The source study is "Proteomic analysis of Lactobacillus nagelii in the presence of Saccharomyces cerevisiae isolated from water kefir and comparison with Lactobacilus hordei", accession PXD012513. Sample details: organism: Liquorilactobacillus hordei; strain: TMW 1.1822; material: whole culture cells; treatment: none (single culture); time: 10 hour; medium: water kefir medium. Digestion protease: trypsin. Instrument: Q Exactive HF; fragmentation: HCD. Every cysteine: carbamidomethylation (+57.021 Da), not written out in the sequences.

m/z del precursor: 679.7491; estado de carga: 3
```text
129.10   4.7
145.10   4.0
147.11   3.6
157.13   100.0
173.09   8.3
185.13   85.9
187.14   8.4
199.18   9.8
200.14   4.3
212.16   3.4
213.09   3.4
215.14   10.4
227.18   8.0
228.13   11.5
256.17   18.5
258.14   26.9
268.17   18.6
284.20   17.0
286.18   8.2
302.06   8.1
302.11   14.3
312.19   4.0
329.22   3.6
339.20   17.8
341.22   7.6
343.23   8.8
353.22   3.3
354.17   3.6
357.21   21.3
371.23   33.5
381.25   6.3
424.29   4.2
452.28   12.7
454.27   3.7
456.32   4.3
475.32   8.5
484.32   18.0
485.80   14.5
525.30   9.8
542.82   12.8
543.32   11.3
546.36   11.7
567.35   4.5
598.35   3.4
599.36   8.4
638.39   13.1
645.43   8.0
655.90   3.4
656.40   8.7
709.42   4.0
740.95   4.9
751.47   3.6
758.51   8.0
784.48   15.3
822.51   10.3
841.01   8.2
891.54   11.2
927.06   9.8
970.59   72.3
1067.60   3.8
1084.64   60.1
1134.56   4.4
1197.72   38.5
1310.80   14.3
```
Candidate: ALATLSGLLINPDLVASLKK
Chance of being right: 99%
Chemical formula: C93H165N23O27
Share of listed intensity explained: 85%
Cleavages seen: 14 of 19
Source protein: PTS fructose transporter subunit IIC (BSQ49_00330, A0A3Q8CXR2)
Position in protein: 116-135
Observed mass: 2036.225 Da
Fragment ions: y1+ at 147.11, y4+ at 475.32, y5+ at 546.36, y6+ at 645.43, y7+ at 758.51, y9+ at 970.59, y9++ at 485.80, y10+ at 1084.64, y10++ at 542.82, y11+ at 1197.72, y11++ at 599.36, y12+ at 1310.80, y12++ at 655.90, y14++ at 740.95, y15++ at 784.48, y16++ at 841.01, y17++ at 891.54, y18++ at 927.06, b2+ at 185.13, b3+ at 256.17, b4+ at 357.21, y1-H2O+ at 129.10, y10-NH3+ at 1067.60, b4-H2O+ at 339.20, b5-H2O+ at 452.28, b8-H2O+ at 709.42, b9-H2O+ at 822.51, a2+ at 157.13, a4+ at 329.22, internal AT-CO at 145.10, internal AT at 173.09, internal TL-CO at 187.14, internal LL-CO at 199.18, internal IN-CO at 200.14, internal PD at 213.09, internal TL at 215.14, internal LL at 227.18, internal IN at 228.13, internal LSG at 258.14, internal LAT-H2O at 268.17, internal GLL at 284.20, internal LAT at 286.18, internal LIN at 341.22, internal LSGL at 371.23